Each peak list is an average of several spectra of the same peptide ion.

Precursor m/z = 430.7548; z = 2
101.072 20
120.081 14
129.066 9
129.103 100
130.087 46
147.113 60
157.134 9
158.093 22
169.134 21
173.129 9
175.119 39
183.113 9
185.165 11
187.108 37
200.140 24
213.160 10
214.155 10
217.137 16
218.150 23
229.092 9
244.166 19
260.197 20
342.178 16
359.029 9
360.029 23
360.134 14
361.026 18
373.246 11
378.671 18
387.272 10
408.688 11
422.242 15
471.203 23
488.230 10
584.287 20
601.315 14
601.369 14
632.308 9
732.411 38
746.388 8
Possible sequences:
1. KMNNLLK | 0.99
Chemical formula: C37H69N11O10S
Bonds covered: 6 of 6
Source protein: DNA topoisomerase 4 subunit A (parC, P0AFI2)
Protein positions: 456-462
Residues whose order the peaks leave open: none
Marked peaks:
* 129.103 = y1-H2O
* 147.113 = y1
* 130.087 = y1-NH3
* 732.411 = y6
* 471.203 = b4-NH3
* 260.197 = y2
* 584.287 = b5-NH3
* 244.166 = y4++
* 342.178 = int NNL
* 422.242 = precursor-NH3++
* 601.369 = y5
* 601.315 = b5
* 360.134 = int MNN
* 488.230 = b4

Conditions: The sample analysed here came from Escherichia coli. MS2 fragmentation method: HCD.